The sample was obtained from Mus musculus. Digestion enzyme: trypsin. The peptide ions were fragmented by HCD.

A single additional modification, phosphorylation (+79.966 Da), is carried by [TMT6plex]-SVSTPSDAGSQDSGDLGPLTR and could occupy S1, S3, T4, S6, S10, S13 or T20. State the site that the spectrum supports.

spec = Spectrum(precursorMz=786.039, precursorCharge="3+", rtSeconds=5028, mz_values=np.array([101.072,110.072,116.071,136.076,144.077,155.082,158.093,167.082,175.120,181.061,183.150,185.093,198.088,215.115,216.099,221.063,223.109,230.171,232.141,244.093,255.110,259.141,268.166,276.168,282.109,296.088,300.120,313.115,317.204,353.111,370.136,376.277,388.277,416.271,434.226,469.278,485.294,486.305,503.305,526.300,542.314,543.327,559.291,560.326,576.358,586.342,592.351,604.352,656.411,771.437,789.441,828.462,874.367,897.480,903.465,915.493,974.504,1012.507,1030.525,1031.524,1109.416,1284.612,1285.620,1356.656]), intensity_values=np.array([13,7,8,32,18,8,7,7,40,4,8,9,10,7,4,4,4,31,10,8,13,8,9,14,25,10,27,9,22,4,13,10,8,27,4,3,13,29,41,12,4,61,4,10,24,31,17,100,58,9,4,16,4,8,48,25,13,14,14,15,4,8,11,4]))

Site: S10. Peptide: [TMT6plex]-SVSTPSDAGS[Phospho]QDSGDLGPLTR. Looking at y9 at 915.493 and y10 at 1030.525, the match is with S10, not with S13. The assignment to S10 agrees with b7 at 903.465, b8 at 974.504 and b9 at 1031.524, while the assignment to S6 does not. Modification at S10 explains b4 at 604.352, b7 at 903.465 and b9 at 1031.524; modification at T4 does not.

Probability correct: 0.95
What each peak is: 175.12 y1 +R; 276.17 y2 +T; 486.31 y4 +PL; 543.33 y5 +G; 656.41 y6 +L; 771.44 y7 +D; 828.46 y8 +G; 915.49 y9 +S; 1030.53 y10 +D; 317.20 b1 +[TMT6plex]-S; 416.27 b2 +V; 503.31 b3 +S; 604.35 b4 +T; 903.47 b7 +PSD; 974.50 b8 +A; 1031.52 b9 +G; 158.09 y1-NH3; 259.14 y2-NH3; 469.28 y4-NH3; 526.30 y5-NH3; 897.48 y9-H2O; 1012.51 y10-H2O; 1284.61 y13-H3PO4; 485.29 b3-H2O; 586.34 b4-H2O; 388.28 a2; 576.36 a4; 155.08 int GP; 167.08 int PS-H2O; 185.09 int PS; 216.10 int QD-CO; 244.09 int QD; 268.17 int LGP; 282.11 int PSD-H2O; 300.12 int PSD; 101.07 imm Q; 230.17 cleaved tag; 1285.62 y13-H3PO4 isotope